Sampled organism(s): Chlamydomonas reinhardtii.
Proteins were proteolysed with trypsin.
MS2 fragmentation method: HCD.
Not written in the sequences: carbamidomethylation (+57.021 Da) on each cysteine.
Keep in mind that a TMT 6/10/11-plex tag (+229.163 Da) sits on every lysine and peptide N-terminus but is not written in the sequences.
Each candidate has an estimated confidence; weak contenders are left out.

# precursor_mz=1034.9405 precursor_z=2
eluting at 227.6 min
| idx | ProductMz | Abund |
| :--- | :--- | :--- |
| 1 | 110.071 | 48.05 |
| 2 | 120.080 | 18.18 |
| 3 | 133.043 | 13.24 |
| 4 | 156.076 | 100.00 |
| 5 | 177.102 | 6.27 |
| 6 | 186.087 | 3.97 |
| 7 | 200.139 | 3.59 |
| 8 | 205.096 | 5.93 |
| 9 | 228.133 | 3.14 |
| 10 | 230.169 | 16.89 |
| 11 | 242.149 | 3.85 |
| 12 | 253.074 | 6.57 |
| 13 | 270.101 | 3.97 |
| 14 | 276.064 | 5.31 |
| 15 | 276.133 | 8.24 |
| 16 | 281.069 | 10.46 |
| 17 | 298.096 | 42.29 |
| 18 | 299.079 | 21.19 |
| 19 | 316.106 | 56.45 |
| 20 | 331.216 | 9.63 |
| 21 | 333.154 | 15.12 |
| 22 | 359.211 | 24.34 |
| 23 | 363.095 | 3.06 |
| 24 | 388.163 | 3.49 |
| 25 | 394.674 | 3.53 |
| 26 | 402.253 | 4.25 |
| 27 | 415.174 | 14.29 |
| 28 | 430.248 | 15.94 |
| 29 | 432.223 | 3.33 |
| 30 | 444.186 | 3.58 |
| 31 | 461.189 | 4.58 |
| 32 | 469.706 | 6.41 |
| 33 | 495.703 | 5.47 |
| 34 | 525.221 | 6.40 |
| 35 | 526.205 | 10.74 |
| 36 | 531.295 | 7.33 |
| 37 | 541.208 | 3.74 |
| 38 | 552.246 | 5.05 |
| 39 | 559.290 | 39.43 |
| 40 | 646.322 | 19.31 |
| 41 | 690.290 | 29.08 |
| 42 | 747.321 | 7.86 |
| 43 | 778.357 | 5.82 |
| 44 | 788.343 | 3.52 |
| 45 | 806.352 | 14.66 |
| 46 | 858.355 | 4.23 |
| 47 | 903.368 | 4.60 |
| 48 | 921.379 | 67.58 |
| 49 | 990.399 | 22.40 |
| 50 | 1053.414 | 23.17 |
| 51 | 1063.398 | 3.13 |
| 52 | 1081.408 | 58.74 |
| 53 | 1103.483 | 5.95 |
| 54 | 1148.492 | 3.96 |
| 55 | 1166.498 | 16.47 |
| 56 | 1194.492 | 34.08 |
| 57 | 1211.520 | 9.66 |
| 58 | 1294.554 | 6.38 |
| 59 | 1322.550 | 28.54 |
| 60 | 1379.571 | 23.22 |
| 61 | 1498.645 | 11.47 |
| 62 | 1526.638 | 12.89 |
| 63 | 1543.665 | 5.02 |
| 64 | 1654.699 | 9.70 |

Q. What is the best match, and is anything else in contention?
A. EAESCDCLQGFQVCH (0.99)

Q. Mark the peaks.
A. immonium H (110.07), immonium F (120.08), immonium C(cam) (133.04), y1 (156.08), int GF-CO (177.10), int QG (186.09), int QV-CO (200.14), int GF (205.10), int QV (228.13), intact tag (230.17), int LQ (242.15), int CD (276.06), int FQ (276.13), y2-H2O (298.10), y2 (316.11), a1 (331.22), int QGF (333.15), b1 (359.21), int SCD (363.10), int QVC (388.16), a2 (402.25), y3 (415.17), b2 (430.25), int GFQV (432.22), y4-H2O (525.22), y4-NH3 (526.21), a3 (531.30), b3 (559.29), b4 (646.32), y6 (747.32), a5 (778.36), b5-H2O (788.34), b5 (806.35), y7-NH3 (858.36), b6-H2O (903.37), b6 (921.38), a7 (1053.41), b7-H2O (1063.40), b7 (1081.41), y9 (1148.49), a8 (1166.50), b8 (1194.49), a9 (1294.55), b9 (1322.55), b10 (1379.57), a11 (1498.65), b11 (1526.64), b12 (1654.70)

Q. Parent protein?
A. Tubulin beta-1/beta-2 chain (TUBB1, P04690), residues 123 to 137.

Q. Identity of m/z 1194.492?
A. The annotation at m/z 1194.492 is b8, which stands for the first 8 residues (EAESCDCL), charge 1+.

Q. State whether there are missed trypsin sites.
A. No missed sites.